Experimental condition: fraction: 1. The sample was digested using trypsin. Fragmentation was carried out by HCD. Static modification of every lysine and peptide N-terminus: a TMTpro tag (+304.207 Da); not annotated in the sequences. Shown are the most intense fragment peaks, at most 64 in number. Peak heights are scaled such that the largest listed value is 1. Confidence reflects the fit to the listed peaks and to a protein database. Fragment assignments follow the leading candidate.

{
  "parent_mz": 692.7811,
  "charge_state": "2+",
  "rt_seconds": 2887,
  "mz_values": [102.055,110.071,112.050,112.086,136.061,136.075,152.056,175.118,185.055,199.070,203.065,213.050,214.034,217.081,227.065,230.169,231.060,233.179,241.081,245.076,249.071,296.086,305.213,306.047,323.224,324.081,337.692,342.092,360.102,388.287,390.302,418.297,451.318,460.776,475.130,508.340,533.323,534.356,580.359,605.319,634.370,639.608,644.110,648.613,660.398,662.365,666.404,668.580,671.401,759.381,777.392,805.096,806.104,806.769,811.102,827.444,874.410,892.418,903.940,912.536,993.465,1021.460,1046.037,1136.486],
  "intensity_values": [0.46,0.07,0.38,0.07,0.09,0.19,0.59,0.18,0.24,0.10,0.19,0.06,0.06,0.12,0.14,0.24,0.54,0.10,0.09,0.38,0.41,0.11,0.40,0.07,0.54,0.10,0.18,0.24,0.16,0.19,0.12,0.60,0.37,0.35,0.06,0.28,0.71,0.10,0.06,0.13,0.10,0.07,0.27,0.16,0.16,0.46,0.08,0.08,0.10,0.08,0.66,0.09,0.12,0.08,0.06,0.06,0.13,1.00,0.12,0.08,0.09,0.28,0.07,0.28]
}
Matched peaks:
m/z 102.055: E immonium
m/z 231.060: y2-H2O
m/z 249.071: y2
m/z 305.213: cleaved tag
m/z 342.092: int(DED-H2O)
m/z 360.102: int(DED)
m/z 390.302: a1
m/z 418.297: b1
m/z 475.130: y4-H2O
m/z 533.323: b2
m/z 634.370: a3
m/z 662.365: b3
m/z 759.381: b4-H2O
m/z 777.392: b4
m/z 874.410: b5-H2O
m/z 892.418: b5
m/z 993.465: a6
m/z 1021.460: b6
m/z 1136.486: b7
Sequence: LDEDDEDDD (firm)
Bond coverage: 7 of 8
Measured neutral mass: 1383.548 Da
Specificity: one end was not made by the enzyme
Residues whose order the peaks leave open: none